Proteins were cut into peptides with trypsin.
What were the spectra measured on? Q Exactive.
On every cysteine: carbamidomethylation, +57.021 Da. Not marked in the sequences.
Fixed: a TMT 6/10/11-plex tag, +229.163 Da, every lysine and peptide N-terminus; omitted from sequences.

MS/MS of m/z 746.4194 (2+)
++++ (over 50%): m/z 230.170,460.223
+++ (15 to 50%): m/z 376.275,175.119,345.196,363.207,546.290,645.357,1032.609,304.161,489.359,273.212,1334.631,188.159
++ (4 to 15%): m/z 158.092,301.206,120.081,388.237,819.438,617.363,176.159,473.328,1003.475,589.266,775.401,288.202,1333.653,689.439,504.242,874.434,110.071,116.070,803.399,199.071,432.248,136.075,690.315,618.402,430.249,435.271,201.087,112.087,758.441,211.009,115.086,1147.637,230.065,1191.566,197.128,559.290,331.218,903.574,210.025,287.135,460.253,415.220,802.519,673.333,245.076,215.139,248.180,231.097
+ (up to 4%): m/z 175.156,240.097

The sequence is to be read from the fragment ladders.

The precursor appears at m/z 746.4194 with charge 2+; its neutral mass is 1490.824 Da.

Reading the y ions from the C-terminus, with water plus a proton (19.018) as the start:
y1 376.275: +357.257 = K(+229.16)
y2 489.359: +113.084 = L/I
y3 618.402: +129.043 = E
y4 689.439: +71.037 = A
y5 802.519: +113.080 = L/I
y6 903.574: +101.055 = T
y7 1032.609: +129.035 = E
y8 1147.637: +115.028 = maybe D
Difference between MH+ and the last y ion: 344.19 = D with the terminal +229.16

b-ion ladder, read starting at the N-terminus, from a single proton (1.007):
b1 345.196: +344.189 = D with the terminal +229.16
b2 460.223: +115.027 = maybe D
b3 589.266: +129.043 = E
b4 690.315: +101.049 = T
b5 803.399: +113.084 = L/I
b6 874.434: +71.035 = A
b7 1003.475: +129.041 = E
Beyond the last b ion, up to the whole peptide (MH+, less water): 470.35 = a gap (could be K(+229.16) + L/I, in either order)

Putting the steps together: D<115.027>ETLAELK. This is not a full sequence. L stands for leucine or isoleucine, which have the same mass.

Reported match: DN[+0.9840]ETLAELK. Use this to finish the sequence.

N[+0.9840] weighs 115.027, for the gap of 115.027.
The peptide's calculated mass is 1490.823 Da.

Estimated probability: 0.99
Assignments:
| m/z | ion |
|---|---|
| 230.17 | tag ion |
| 345.20 | b1 |
| 376.28 | y1 |
| 415.22 | int. ETLA |
| 460.22 | b2 |
| 489.36 | y2 |
| 589.27 | b3 |
| 618.40 | y3 |
| 689.44 | y4 |
| 690.32 | b4 |
| 775.40 | a5 |
| 802.52 | y5 |
| 803.40 | b5 |
| 874.43 | b6 |
| 903.57 | y6 |
| 1003.48 | b7 |
| 1032.61 | y7 |
| 1147.64 | y8 |